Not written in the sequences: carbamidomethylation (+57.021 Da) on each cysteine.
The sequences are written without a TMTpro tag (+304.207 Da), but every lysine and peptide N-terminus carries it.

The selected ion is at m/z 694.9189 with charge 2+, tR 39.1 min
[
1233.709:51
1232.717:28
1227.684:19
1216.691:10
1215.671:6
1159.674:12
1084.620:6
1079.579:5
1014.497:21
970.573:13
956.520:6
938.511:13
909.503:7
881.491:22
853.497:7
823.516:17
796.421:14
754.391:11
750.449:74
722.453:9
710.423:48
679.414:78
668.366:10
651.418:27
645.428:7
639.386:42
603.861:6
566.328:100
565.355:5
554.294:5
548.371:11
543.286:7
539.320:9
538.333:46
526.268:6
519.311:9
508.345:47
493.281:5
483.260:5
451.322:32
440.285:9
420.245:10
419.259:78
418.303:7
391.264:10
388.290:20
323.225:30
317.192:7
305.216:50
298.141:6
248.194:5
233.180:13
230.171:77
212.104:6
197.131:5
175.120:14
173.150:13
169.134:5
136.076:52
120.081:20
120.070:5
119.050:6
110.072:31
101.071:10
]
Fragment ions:
451.322,y1 +K
508.345,y2 +G
639.386,y3 +M
710.423,y4 +A
970.573,y6 +FI
419.259,b1 +N
566.328,b2 +F
679.414,b3 +I
750.449,b4 +A
881.491,b5 +M
938.511,b6 +G
391.264,a1
538.333,a2
651.418,a3
722.453,a4
853.497,a5
120.081,immonium F
305.216,tag ion
Likeliest peptide: NFIAMGK (high, 99%)
PTMs: only the fixed ones
Calculated mass: 1387.8143 Da
Precursor error: +6.4 ppm
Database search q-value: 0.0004
Organism: Mus musculus
Observed mass: 1387.823 Da

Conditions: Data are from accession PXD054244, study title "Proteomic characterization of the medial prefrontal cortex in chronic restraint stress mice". Sample: Mus musculus. Conditions of this sample: material: medial prefrontal cortex. Digestion of the proteins employed trypsin. Mass spectrometer: Orbitrap Fusion Lumos.